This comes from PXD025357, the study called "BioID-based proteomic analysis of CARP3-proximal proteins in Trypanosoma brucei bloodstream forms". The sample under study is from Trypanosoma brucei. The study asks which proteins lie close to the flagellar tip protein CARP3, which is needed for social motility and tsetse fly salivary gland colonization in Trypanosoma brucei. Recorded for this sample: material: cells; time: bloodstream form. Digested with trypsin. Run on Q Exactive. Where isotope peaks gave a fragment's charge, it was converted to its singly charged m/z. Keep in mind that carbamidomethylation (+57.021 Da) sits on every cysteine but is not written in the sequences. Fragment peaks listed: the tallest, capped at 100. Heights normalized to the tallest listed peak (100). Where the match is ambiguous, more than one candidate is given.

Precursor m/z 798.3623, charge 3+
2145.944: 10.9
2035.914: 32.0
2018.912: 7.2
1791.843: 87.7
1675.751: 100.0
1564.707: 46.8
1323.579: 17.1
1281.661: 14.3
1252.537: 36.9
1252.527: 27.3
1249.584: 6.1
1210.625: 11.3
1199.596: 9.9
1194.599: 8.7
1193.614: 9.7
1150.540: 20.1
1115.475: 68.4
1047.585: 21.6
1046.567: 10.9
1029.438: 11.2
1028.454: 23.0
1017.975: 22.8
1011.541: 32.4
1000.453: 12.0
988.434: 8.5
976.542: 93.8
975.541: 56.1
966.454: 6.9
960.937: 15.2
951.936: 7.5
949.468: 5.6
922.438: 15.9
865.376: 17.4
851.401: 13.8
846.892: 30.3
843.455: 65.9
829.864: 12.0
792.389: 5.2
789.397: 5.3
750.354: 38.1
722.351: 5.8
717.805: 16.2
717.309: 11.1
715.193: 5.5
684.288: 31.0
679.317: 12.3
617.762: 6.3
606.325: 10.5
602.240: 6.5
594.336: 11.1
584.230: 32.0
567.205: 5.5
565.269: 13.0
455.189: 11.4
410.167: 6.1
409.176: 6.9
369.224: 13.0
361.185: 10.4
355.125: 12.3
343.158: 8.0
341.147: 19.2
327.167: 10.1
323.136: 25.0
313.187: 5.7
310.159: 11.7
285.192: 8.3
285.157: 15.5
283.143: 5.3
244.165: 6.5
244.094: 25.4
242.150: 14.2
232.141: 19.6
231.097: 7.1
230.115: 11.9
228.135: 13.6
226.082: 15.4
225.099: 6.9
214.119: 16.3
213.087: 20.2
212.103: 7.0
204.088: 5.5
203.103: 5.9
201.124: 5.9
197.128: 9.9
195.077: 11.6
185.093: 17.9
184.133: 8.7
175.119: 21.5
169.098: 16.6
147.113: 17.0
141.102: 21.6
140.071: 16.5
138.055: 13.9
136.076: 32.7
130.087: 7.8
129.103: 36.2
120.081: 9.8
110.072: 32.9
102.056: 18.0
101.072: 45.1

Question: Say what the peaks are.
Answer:
- 101.072: Imm-Q
- 102.056: a1
- 110.072: Imm-H
- 120.081: Imm-F
- 136.076: Imm-Y
- 175.119: y1
- 203.103: a2
- 212.103: TQ-H2O internal
- 213.087: b2-H2O
- 225.099: HS internal
- 226.082: NE-H2O internal
- 228.135: VQ internal
- 230.115: TQ internal
- 231.097: b2
- 232.141: y2
- 242.150: QL internal
- 244.094: NE internal
- 283.143: y5++
- 313.187: LQA internal
- 341.147: b3-H2O
- 361.185: y3
- 455.189: b4-H2O
- 565.269: y5
- 584.230: b5-H2O
- 602.240: b5
- 617.762: y11-H2O++
- 679.317: y6
- 684.288: b6-NH3
- 717.309: y13-H2O++
- 717.805: y13-NH3++
- 750.354: y7
- 846.892: y15++
- 865.376: y8
- 951.936: y17-H2O++
- 960.937: y17++
- 1017.975: y18++
- 1028.454: y9
- 1115.475: y10
- 1252.537: y11
- 1323.579: y12
- 1564.707: y14
- 1675.751: y15-NH3
- 1791.843: y16
- 2145.944: y19-NH3

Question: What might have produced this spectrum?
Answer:
1. ETQNEVQLQAHSYDANGFEGR 99%